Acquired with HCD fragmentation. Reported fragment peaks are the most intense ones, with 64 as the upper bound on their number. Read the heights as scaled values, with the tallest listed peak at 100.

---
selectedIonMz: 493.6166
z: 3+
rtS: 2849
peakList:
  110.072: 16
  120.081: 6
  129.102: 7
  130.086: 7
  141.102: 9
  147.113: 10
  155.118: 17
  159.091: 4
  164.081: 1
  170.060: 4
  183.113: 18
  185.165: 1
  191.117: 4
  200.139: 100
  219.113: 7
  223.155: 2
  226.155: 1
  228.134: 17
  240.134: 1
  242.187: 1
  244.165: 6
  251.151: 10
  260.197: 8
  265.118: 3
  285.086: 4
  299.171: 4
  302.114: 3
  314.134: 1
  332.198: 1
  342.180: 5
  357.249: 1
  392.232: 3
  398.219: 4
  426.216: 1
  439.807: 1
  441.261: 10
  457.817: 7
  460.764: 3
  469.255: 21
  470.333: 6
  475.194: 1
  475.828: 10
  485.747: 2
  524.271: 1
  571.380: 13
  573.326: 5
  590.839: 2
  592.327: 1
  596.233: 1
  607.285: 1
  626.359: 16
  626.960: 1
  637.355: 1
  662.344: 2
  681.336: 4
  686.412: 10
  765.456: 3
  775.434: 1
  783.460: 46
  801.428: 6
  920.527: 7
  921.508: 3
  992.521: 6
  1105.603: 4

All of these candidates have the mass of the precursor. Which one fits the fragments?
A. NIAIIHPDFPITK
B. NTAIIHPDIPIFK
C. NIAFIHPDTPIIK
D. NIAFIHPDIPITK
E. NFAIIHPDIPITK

C, namely NIAFIHPDTPIIK. The matched b and y ions number 5 for A, 1 for B, 13 for C, 11 for D and 7 for E.

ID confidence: 99%
Interpreted peaks: {"y1": 147.113, "y2": 260.197, "y4": 470.333, "y5": 571.380, "y6": 686.412, "y7": 783.460, "y7^2": 392.232, "y8": 920.527, "y8^2": 460.764, "y10^2": 590.839, "y11^2": 626.359, "b2": 228.134, "b3": 299.171, "y1-18": 129.102, "y1-17": 130.086, "y2-18": 242.187, "y7-18": 765.456, "a2": 200.139, "int AF-28": 191.117, "int AF": 219.113, "int IH-28": 223.155, "int IH": 251.151, "int PDT": 314.134, "int IAF": 332.198, "int FIH": 398.219, "int AFIH": 469.255, "int PDTPI": 524.271, "int PDTPII": 637.355, "H immonium": 110.072, "F immonium": 120.081}